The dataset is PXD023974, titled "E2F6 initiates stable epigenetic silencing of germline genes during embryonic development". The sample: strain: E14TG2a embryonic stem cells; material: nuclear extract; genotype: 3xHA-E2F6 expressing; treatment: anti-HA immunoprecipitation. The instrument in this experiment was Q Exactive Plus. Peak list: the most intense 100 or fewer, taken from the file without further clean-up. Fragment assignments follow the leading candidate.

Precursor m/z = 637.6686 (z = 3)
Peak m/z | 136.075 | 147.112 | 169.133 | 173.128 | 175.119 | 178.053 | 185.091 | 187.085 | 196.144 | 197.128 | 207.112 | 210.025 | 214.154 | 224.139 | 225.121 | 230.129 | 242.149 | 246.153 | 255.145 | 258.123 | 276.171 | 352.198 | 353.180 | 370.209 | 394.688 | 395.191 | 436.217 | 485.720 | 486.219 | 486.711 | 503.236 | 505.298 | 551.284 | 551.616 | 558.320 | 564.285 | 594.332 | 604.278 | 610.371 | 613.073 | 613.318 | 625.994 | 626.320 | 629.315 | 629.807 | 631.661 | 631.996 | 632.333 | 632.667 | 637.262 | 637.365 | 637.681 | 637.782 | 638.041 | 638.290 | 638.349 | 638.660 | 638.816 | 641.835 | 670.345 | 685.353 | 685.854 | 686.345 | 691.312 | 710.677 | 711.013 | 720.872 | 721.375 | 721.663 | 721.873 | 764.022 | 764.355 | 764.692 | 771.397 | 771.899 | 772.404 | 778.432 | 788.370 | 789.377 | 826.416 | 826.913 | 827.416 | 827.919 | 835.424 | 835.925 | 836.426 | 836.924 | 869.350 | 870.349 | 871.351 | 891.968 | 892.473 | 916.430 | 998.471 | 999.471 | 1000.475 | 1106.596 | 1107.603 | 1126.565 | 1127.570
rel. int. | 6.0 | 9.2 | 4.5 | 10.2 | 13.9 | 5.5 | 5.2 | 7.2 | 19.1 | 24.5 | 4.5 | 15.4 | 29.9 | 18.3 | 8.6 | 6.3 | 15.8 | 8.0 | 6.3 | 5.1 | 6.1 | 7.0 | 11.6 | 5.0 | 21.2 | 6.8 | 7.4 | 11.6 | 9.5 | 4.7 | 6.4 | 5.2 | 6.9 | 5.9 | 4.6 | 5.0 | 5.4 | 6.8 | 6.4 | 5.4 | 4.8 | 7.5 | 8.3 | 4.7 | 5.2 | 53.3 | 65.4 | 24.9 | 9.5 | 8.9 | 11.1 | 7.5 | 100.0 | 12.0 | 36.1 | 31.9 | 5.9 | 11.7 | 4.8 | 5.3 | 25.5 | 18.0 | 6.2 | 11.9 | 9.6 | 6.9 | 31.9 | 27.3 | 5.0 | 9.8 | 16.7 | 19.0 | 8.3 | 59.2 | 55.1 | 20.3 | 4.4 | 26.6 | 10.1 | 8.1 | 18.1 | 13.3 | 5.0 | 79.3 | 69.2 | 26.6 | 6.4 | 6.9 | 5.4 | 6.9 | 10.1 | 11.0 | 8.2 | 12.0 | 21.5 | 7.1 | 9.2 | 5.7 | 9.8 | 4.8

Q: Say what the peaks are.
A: 175.119 is y1 +R, 503.236 is y4 +C[Carbamidomethyl]AP, 604.278 is y5 +T, 691.312 is y6 +S, 788.370 is y7 +P, 394.688 is y7²⁺, 916.430 is y9 +GA, 1126.565 is y11 +PL, 641.835 is y12²⁺ +R, 685.353 is y13²⁺ +S, 720.872 is y14²⁺ +A, 771.397 is y15²⁺ +T, 835.424 is y16²⁺ +Q, 891.968 is y17²⁺ +L, 242.149 is b2 +QL, 370.209 is b3 +Q, 255.145 is y2-NH3, 826.416 is y16-H2O²⁺, 826.913 is y16-NH3²⁺, 224.139 is b2-H2O, 225.121 is b2-NH3, 352.198 is b3-H2O, 353.180 is b3-NH3, 1106.596 is b11-NH3, 214.154 is a2, 631.661 is prec-H2O³⁺, 185.091 is PS internal, 395.191 is y7²⁺ iso1, 631.996 is prec-H2O³⁺ iso1, 632.333 is prec-H2O³⁺ iso2, 632.667 is prec-H2O³⁺ iso3, 685.854 is y13²⁺ iso1, 686.345 is y13²⁺ iso2, 721.375 is y14²⁺ iso1, 721.873 is y14²⁺ iso2, 771.899 is y15²⁺ iso1, 772.404 is y15²⁺ iso2, 789.377 is y7 iso1, 827.416 is y16-NH3²⁺ iso1, 827.919 is y16-NH3²⁺ iso2, 835.925 is y16²⁺ iso1, 836.426 is y16²⁺ iso2, 836.924 is y16²⁺ iso3, 892.473 is y17²⁺ iso1, 1107.603 is b11-NH3 iso1, 1127.570 is y11 iso1

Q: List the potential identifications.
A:
1. QLQTASRPLGAPSTC[Carbamidomethyl]APR, almost certain, 99%